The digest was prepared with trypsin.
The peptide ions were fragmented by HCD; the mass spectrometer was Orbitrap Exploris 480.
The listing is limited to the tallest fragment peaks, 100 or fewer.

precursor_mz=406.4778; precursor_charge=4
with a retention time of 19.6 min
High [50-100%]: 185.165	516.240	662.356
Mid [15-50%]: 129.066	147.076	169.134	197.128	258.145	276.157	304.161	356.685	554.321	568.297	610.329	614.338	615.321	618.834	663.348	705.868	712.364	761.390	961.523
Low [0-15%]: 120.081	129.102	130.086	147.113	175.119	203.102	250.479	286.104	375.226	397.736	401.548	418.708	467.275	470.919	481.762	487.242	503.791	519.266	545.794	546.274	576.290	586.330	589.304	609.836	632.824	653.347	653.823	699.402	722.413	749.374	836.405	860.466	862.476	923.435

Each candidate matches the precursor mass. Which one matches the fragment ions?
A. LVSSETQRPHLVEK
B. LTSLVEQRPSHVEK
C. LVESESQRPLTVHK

(A)

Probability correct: 99%
Fragment ions:
- 147.113: y(1)
- 276.157: y(2)
- 375.226: y(3)
- 722.413: y(6)
- 503.791: y(8)++
- 554.321: y(9)++
- 618.834: y(10)++
- 662.356: y(11)++
- 705.868: y(12)++
- 470.919: y(12)+++
- 568.297: b(10)++
- 129.102: y(1)-H2O
- 130.086: y(1)-NH3
- 258.145: y(2)-H2O
- 545.794: y(9)-NH3++
- 609.836: y(10)-H2O++
- 610.329: y(10)-NH3++
- 653.347: y(11)-H2O++
- 185.165: a(2)